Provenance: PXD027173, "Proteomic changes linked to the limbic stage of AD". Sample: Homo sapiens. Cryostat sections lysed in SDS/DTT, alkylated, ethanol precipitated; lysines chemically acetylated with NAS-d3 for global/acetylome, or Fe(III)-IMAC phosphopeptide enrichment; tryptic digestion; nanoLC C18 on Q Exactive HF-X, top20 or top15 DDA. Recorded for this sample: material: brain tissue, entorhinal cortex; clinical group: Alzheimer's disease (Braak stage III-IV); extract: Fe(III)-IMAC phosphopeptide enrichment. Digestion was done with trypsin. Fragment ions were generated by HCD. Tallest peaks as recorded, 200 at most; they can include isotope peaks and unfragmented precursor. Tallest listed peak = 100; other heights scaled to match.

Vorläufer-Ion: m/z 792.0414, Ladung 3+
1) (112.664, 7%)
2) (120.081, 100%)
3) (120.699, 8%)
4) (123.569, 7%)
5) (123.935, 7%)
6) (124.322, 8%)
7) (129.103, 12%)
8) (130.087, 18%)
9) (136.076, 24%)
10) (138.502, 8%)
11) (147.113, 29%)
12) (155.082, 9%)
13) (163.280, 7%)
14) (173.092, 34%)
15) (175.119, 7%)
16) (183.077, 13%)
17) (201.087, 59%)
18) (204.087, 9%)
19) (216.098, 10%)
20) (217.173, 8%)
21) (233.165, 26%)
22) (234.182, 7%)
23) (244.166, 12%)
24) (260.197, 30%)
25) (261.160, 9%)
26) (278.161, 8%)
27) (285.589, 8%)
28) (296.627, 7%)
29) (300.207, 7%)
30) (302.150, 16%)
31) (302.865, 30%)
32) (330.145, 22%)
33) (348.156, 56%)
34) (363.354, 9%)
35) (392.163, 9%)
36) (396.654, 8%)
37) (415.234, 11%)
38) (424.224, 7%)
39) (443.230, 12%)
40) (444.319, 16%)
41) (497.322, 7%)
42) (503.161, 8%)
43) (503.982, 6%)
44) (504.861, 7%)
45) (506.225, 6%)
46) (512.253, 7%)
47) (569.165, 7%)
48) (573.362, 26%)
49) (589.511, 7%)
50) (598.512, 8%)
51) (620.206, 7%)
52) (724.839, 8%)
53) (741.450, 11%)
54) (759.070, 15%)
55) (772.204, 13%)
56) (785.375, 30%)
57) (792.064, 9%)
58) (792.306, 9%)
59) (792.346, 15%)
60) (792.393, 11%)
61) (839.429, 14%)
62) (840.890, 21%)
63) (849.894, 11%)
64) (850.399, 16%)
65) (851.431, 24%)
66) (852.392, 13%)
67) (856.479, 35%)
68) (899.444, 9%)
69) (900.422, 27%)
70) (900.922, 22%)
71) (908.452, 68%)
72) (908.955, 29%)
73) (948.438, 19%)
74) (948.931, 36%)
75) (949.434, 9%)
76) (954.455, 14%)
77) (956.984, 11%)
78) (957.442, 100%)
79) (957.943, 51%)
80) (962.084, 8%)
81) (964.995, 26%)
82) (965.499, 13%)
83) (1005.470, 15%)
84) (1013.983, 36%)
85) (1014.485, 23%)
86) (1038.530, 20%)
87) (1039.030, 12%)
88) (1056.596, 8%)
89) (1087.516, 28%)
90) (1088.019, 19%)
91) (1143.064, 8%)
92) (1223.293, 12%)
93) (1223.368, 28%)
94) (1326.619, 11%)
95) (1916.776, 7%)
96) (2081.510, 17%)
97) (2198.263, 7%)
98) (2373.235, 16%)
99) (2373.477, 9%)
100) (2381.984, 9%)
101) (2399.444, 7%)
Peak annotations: 120.081 imm F, 129.103 y1-H2O, 130.087 y1-NH3, 147.113 y1, 173.092 a2, 183.077 b2-H2O, 201.087 b2, 216.098 internal NT, 233.165 internal FL-CO, 260.197 y2, 261.160 internal FL, 330.145 b3-H2O, 348.156 b3, 443.230 b4-H2O, 444.319 y4, 573.362 y5, 741.450 y7-H3PO4, 785.375 y14^2, 839.429 y7, 840.890 y15-H2O^2, 849.894 y15^2, 850.399 y15^2 iso1, 851.431 y16-H3PO4^2, 852.392 b16-H3PO4^2, 856.479 y8-H3PO4, 900.422 y16^2, 900.922 y16^2 iso1, 908.452 y17-H3PO4^2, 908.955 y17-H3PO4^2 iso1, 948.438 y17-H2O^2, 948.931 y17-NH3^2, 949.434 y17-NH3^2 iso1, 954.455 y8, 957.442 y17^2, 957.943 y17^2 iso1, 964.995 y18-H3PO4^2, 965.499 y18-H3PO4^2 iso1, 1005.470 y18-NH3^2, 1013.983 y18^2, 1014.485 y18^2 iso1, 1038.530 y19-H3PO4^2, 1039.030 y19-H3PO4^2 iso1, 1056.596 y10-H3PO4, 1087.516 y19^2, 1088.019 y19^2 iso1, 1326.619 y12
First choice: EAFLNTEDKGDSLDS(ph)VEALIK, 0.99
Elemental formula: C99H161N24O41P
Explained intensity: 69%
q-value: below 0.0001
Protein's organism: Homo sapiens
Observed mass: 2373.102 Da